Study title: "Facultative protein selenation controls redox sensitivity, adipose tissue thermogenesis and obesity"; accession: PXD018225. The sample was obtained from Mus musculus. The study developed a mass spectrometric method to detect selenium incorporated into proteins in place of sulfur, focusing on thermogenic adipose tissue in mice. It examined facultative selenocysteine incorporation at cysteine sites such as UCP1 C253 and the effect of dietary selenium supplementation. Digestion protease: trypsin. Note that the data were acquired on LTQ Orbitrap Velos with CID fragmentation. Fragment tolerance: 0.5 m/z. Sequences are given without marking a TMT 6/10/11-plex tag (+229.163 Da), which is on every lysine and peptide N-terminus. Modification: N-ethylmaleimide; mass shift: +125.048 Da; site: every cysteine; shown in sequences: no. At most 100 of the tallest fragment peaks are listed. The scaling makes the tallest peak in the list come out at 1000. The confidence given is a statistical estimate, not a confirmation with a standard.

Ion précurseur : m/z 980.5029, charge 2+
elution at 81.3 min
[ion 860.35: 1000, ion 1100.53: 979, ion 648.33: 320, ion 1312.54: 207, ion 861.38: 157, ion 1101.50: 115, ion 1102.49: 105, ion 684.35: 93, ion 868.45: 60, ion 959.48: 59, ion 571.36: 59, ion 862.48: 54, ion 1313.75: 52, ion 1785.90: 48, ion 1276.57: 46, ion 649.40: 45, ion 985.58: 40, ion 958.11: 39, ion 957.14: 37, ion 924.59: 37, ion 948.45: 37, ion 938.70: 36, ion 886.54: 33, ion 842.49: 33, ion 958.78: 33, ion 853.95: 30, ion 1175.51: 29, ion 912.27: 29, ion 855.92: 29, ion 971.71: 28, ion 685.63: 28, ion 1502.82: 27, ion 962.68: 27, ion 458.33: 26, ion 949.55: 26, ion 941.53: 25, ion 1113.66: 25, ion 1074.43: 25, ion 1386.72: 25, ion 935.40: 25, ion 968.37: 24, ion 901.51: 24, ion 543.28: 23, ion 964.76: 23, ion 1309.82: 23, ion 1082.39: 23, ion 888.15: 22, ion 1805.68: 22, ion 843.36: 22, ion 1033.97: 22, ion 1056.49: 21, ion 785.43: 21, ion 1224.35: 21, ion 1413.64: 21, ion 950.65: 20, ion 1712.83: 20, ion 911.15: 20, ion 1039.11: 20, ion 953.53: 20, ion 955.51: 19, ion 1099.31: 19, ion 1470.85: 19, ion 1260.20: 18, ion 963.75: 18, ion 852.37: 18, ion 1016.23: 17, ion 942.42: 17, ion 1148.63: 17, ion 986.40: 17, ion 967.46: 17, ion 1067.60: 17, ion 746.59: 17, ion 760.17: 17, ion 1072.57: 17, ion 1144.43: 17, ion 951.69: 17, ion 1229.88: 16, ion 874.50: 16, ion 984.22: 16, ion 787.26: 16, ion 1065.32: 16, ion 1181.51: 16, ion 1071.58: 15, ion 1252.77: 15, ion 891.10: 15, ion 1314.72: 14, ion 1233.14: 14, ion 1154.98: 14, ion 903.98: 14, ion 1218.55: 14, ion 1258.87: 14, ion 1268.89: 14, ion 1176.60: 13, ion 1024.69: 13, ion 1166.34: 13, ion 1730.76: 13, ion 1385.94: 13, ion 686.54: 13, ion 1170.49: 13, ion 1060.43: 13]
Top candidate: CLLTTVDPDTGISDR 99%
Modifications: only the fixed ones; Formula: C80[13C]4H139N20[15N]O30S; Calculated monoisotopic mass: 1958.9822 Da; Mass error: +4.6 ppm; Share of listed intensity explained: 67%; Cleavages seen: 10 of 14; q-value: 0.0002; Organism: Mus musculus; Observed mass: 1958.991 Da; Order not fixed by the main ion series: P8-D9, G11-D14
Fragment ions: b(1) = 458.33, a(2) = 543.28, b(2) = 571.36, y(6) = 648.33, y(6)+i = 649.40, b(3) = 684.35, b(4) = 785.43, y(8)-18 = 842.49, y(8) = 860.35, y(8)+i = 861.38, b(5)-18 = 868.45, b(5) = 886.54, b(6) = 985.58, b(6)+i = 986.40, y(10)-18 = 1056.49, y(10) = 1074.43, b(7) = 1100.53, b(7)+i = 1101.50, y(11) = 1175.51, y(11)+i = 1176.60, y(12) = 1276.57, b(9) = 1312.54, b(10) = 1413.64, y(14) = 1502.82, b(14) = 1785.90